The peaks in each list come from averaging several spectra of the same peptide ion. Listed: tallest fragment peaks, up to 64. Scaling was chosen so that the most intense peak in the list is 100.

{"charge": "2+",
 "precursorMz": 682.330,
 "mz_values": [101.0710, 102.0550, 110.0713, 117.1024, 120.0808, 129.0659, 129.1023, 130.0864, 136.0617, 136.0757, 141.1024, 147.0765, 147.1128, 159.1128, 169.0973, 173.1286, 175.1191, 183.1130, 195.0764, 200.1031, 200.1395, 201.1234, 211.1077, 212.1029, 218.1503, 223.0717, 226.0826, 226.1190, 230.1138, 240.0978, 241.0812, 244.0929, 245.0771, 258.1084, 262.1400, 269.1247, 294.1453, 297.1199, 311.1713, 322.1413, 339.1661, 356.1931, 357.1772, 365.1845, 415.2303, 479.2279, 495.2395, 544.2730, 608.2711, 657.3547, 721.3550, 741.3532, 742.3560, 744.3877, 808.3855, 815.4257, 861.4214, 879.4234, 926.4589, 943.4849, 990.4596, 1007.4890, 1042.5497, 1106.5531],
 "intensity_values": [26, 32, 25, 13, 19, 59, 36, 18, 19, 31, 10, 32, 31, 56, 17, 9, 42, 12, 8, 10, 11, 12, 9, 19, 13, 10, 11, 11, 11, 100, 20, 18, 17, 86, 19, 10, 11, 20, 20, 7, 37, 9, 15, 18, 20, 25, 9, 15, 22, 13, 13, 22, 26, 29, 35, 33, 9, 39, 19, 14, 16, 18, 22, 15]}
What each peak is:
y1	147.1128
y2	218.1503
y3	365.1845
y4	479.2279
y5	608.2711
y6	721.3550
y7	808.3855
y8	879.4234
y9	1007.4890
y10	1106.5531
b2	258.1084
b3	357.1772
y1-H2O	129.1023
y1-NH3	130.0864
y2-H2O	200.1395
y2-NH3	201.1234
y4-CH4SO	415.2303
y5-CH4SO	544.2730
y6-CH4SO	657.3547
y7-CH4SO	744.3877
y8-CH4SO	815.4257
y8-H2O	861.4214
y9-CH4SO	943.4849
y9-NH3	990.4596
y9-H2O++	495.2395
y10-CH4SO	1042.5497
b2-H2O	240.0978
b2-NH3	241.0812
b3-H2O	339.1661
a1	102.0550
a2	230.1138
int QA	200.1031
int EN-H2O	226.0826
int EN	244.0929
int QVQ	356.1931
imm Q	101.0710
Ranked matches:
1. EQVQASLENM[Oxidation]AK - very strong, 99%
Mods: oxidation on M10; Formula: C55H94N16O22S; Theoretical neutral mass: 1362.6449 Da; Matched intensity: 60%; Bond coverage: 10 of 11; Organism: Escherichia coli; Order taken from the database: E1-Q2

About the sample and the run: The sample was taken from Escherichia coli. Fragmentation by HCD.